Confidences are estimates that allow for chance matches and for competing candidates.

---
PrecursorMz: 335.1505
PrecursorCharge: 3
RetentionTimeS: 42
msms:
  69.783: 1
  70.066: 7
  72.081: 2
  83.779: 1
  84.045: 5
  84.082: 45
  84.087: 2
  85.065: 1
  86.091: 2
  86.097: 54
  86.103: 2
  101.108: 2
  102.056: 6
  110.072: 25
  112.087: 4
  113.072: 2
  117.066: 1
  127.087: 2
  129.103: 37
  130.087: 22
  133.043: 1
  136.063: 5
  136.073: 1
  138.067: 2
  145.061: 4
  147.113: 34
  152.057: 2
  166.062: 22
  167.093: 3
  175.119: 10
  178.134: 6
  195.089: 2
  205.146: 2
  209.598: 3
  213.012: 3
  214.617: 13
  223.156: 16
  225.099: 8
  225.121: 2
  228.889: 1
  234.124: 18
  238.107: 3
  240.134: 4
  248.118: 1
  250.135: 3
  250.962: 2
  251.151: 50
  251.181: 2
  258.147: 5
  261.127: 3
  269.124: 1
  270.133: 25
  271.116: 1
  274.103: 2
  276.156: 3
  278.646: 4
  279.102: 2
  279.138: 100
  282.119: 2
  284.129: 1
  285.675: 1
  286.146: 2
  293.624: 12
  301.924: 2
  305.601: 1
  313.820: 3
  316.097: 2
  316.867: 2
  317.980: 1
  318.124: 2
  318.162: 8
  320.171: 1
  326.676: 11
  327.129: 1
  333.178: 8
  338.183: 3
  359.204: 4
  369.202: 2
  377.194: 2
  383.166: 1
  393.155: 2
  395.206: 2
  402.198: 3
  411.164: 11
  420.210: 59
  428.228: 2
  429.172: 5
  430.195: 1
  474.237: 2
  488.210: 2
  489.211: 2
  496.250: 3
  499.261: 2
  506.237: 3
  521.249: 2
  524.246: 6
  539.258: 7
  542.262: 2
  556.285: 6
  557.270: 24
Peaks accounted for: 147.113 (y(1) +K); 333.178 (y(3) +DA); 167.093 (y(3)^2); 420.210 (y(4) +S); 521.249 (y(5) +T); 261.127 (y(5)^2); 429.172 (b(8)^2); 129.103 (y(1)-H2O); 130.087 (y(1)-NH3); 402.198 (y(4)-H2O); 327.129 (b(6)-H2O^2); 274.103 (int SDA); 84.045 (imm E-H2O); 84.082 (imm K-NH3); 101.108 (imm K); 102.056 (imm E); 110.072 (imm H)
Best hit: SEHETSDAK [65%]
Measured neutral mass: 1002.430 Da

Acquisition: Organism(s): Homo sapiens. Recorded for this sample: time: 3 h; method: label-free. The proteins were cleaved with trypsin. Precursor fragmentation: HCD.